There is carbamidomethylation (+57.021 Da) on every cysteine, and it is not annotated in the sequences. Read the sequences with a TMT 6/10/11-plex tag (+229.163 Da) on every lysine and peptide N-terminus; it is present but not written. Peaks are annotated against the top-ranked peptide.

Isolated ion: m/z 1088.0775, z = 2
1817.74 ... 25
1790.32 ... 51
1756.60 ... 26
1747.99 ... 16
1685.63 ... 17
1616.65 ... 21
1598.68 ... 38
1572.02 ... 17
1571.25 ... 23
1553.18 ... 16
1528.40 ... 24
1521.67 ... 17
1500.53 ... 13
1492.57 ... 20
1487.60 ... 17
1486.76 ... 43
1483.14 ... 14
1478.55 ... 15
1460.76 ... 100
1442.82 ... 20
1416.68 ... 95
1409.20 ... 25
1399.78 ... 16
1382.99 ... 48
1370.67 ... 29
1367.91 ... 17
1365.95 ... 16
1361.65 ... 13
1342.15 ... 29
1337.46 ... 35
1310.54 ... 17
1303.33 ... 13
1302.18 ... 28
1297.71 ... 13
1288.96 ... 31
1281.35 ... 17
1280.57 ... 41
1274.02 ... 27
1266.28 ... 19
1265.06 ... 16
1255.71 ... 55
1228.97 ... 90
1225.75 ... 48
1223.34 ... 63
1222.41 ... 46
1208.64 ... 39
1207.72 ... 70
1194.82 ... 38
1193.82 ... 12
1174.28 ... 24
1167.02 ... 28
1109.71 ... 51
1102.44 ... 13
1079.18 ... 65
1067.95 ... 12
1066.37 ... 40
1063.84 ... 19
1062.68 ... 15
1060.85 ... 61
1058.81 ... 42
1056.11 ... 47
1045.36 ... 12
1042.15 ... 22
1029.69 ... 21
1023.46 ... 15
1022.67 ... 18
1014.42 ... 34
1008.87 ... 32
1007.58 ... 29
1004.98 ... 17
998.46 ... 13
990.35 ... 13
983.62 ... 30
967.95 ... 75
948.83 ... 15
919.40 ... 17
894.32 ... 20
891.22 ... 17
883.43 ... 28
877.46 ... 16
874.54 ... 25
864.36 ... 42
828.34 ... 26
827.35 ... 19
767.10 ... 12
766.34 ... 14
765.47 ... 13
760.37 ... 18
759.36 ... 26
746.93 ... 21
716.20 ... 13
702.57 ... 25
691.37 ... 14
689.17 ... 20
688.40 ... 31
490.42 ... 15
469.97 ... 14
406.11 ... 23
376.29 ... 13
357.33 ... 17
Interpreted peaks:
  376.29 y1 +K
  490.42 y2 +N
  766.34 y4 +YL
  1109.71 y7 +TLQ[Deamidated]
  1416.68 y9 +CF
  1616.65 y11 +EA
  688.40 b4
  759.36 b5 +A
  919.40 b6 +C
  1066.37 b7 +F
  1280.57 b9 +TL
  1685.63 b12 +Q[Deamidated]YL
  877.46 y5-H2O
  1079.18 precursor-H2O²⁺
Candidate peptides:
1. SIEEACFTLQ[Deamidated]YLNK, 50%
2. SIEEACFTLQYLNK isolated at M+1, 35%

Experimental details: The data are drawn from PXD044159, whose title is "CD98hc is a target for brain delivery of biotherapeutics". The sample was sourced from Homo sapiens. The protease used was trypsin. Instrument: Orbitrap Fusion, CID. The fragment scans are low resolution (about ±0.5 m/z).